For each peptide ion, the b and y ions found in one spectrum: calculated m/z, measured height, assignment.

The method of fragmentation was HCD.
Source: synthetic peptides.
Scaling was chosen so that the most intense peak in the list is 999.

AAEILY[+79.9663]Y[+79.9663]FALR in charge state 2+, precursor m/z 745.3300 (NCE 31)
143.081:300 [b2]
175.119:240 [y1]
272.124:639 [b3]
288.203:150 [y2]
359.240:100 [y3]
385.208:170 [b4]
506.309:70 [y4]
553.230:490 [y7²⁺]
609.772:130 [y8²⁺]
749.338:210 [y5]
992.368:759 [y6]
1105.452:999 [y7]
1218.536:200 [y8]

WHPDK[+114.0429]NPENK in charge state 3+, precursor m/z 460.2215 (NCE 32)
147.113:100 [y1]
244.129:450 [y4²⁺]
261.156:430 [y2]
324.146:959 [b2]
389.685:20 [b5²⁺]
390.198:100 [y3]
422.220:30 [y6²⁺]
446.707:20 [b6²⁺]
487.251:999 [y4]
528.259:260 [y8²⁺]
536.225:110 [b4]
596.789:30 [y9²⁺]
601.294:120 [y5]
778.363:120 [b5]
843.432:30 [y6]
892.406:30 [b6]
958.459:50 [y7]

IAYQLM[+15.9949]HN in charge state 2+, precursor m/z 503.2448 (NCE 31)
185.128:819 [b2]
270.120:470 [y2]
411.184:400 [y6²⁺]
417.155:180 [y3]
530.239:470 [y4]
658.298:250 [y5]
821.361:999 [y6]
892.398:879 [y7]

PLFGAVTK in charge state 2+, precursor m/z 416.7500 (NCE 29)
147.113:130 [y1]
211.144:370 [b2]
248.160:330 [y2]
347.229:80 [y3]
358.213:40 [b3]
418.266:40 [y4]
475.287:240 [y5]
486.271:100 [b5]
585.340:40 [b6]
622.356:999 [y6]
735.440:500 [y7]

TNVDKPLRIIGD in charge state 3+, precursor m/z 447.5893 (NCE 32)
134.045:290 [y1]
191.066:180 [y2]
216.098:230 [b2]
304.150:20 [y3]
315.166:10 [b3]
392.240:80 [y7²⁺]
456.287:110 [y8²⁺]
462.767:70 [b8²⁺]
513.801:60 [y9²⁺]
519.309:20 [b9²⁺]
563.335:70 [y10²⁺]
573.336:80 [y5]
620.356:100 [y11²⁺]
686.420:80 [y6]
783.472:999 [y7]
911.567:90 [y8]
1026.594:100 [y9]

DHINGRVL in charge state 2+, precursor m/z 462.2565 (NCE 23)
132.102:20 [y1]
231.170:10 [y2]
253.093:999 [b2]
347.175:60 [b6²⁺]
366.177:340 [b3]
396.709:160 [b7²⁺]
404.743:390 [y7²⁺]
444.293:110 [y4]
480.220:60 [b4]
558.336:679 [y5]
671.420:729 [y6]
693.343:10 [b6]

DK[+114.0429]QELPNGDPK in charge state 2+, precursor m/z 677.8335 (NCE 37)
147.113:120 [y1]
244.166:999 [y2]
358.172:120 [b2]
359.193:10 [y3]
416.214:40 [y4]
486.231:100 [b3]
530.257:50 [y5]
615.273:40 [b4]
627.310:599 [y6]
728.357:60 [b5]
740.394:150 [y7]
869.436:130 [y8]
997.495:110 [y9]
1111.501:10 [b9]